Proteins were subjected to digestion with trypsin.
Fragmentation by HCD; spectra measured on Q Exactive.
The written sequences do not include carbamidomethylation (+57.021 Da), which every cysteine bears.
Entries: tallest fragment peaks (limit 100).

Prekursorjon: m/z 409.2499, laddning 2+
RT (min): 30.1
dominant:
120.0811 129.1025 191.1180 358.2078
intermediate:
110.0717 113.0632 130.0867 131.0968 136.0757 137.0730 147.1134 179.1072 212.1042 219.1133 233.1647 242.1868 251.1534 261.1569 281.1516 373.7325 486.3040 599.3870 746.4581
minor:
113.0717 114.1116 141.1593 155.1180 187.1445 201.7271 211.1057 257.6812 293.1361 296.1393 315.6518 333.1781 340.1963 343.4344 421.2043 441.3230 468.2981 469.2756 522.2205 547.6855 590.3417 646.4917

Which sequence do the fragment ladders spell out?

Precursor record: m/z 409.2499 | charge 2+ | neutral mass 816.485 Da.

We read the y series from the C-terminus, starting from water plus a proton (19.018):
y1 147.1134: +128.0956 = K
y2 261.1569: +114.0435 = N
y3 358.2078: +97.0509 = P
y4 486.3040: +128.0962 = K
y5 599.3870: +113.0830 = L/I
y6 746.4581: +147.0711 = F
What is left from the last y ion to MH+: 71.03 = A

AFIKPNK, calculated mass 816.486 Da, is the peptide that was matched. The ladders do not distinguish L from I.

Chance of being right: 99%
Interpreted peaks: {"imm. F": 120.0811, "y1-H2O": 129.1025, "y1-NH3": 130.0867, "y1": 147.1134, "a2": 191.1180, "int PN": 212.1042, "b2": 219.1133, "int IK": 242.1868, "y2": 261.1569, "y3-H2O": 340.1963, "y3": 358.2078, "y6++": 373.7325, "y4-NH3": 469.2756, "y4": 486.3040, "y5": 599.3870, "y6": 746.4581}